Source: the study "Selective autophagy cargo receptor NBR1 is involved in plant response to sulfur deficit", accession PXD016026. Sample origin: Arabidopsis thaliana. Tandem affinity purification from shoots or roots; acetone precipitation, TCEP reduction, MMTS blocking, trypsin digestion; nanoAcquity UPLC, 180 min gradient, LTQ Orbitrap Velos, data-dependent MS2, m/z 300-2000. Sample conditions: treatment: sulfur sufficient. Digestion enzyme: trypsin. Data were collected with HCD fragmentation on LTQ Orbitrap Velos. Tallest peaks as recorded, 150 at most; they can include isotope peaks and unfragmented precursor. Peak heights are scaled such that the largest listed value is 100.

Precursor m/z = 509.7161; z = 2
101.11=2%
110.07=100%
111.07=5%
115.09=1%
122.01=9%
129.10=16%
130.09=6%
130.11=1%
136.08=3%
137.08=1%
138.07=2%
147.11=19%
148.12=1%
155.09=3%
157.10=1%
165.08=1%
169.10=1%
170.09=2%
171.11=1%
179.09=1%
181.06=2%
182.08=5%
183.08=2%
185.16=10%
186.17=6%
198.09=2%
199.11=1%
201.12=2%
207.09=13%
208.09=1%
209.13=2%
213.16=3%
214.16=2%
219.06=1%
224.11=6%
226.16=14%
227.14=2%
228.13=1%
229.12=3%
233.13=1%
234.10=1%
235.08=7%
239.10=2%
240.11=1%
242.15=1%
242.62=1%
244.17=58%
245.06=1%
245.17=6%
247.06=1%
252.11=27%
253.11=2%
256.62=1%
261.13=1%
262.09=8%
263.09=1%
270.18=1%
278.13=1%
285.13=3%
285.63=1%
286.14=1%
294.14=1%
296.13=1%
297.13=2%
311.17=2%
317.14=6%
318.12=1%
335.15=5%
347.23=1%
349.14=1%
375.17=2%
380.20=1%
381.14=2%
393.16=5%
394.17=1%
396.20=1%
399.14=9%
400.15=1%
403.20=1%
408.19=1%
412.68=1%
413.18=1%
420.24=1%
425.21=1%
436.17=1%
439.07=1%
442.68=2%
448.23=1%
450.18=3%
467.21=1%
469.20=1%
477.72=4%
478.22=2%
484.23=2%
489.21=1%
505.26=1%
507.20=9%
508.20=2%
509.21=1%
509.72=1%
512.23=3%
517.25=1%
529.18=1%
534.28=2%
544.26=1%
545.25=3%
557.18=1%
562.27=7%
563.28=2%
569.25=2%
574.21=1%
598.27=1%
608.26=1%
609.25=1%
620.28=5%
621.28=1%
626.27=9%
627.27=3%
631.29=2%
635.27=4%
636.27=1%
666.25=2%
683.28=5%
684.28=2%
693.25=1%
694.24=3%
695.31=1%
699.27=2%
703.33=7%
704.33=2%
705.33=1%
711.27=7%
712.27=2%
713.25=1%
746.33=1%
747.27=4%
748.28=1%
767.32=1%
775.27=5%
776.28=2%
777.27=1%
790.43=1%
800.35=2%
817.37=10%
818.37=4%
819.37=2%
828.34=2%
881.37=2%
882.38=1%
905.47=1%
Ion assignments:
147.11  y1 +K
244.17  y2 +P
393.16  y3 +C(+45.99)
450.18  y4 +G
507.20  y5 +G
620.28  y6 +L
767.32  y7 +M(+15.99)
881.37  y8 +N
252.11  b2 +HN
399.14  b3 +M(+15.99)
512.23  b4 +L
256.62  b4^2
569.25  b5 +G
285.13  b5^2
626.27  b6 +G
775.27  b7 +C(+45.99)
129.10  y1-H2O
130.09  y1-NH3
226.16  y2-H2O
227.14  y2-NH3
703.33  y7-CH4SO
817.37  y8-CH4SO
234.10  b2-H2O
235.08  b2-NH3
335.15  b3-CH4SO
381.14  b3-H2O
448.23  b4-CH4SO
562.27  b6-CH4SO
608.26  b6-H2O
609.25  b6-NH3
711.27  b7-CH4SO
224.11  a2
484.23  a4
598.27  a6
747.27  a7
477.72  precursor-CH4SO^2
509.72  precursor^2
171.11  internal LG
219.06  internal C(+45.99)P-CO
228.13  internal LGG
233.13  internal M(+15.99)L-CO
247.06  internal C(+45.99)P
261.13  internal M(+15.99)L
262.09  internal NM(+15.99)
101.11  immonium K
110.07  immonium H
111.07  immonium H isotope
130.11  y1-H2O isotope
148.12  y1 isotope
245.17  y2 isotope
253.11  b2 isotope
263.09  internal NM(+15.99) isotope
285.63  b5^2 isotope
394.17  y3 isotope
400.15  b3 isotope
478.22  precursor-CH4SO^2 isotope
508.20  y5 isotope
509.21  y5 2nd isotope
563.28  b6-CH4SO isotope
621.28  y6 isotope
627.27  b6 isotope
704.33  y7-CH4SO isotope
705.33  y7-CH4SO 2nd isotope
712.27  b7-CH4SO isotope
748.28  a7 isotope
776.28  b7 isotope
818.37  y8-CH4SO isotope
819.37  y8-CH4SO 2nd isotope
Top hit: HNM(+15.99)LGGC(+45.99)PK
Posterior probability: 99%
Formula: C40H67N13O12S3
Theoretical neutral mass: 1017.4194 Da
Precursor mass error: -1.7 ppm
Bond coverage: 8 of 8
Taxon: Schistosoma japonicum
Residues the ladder does not order: none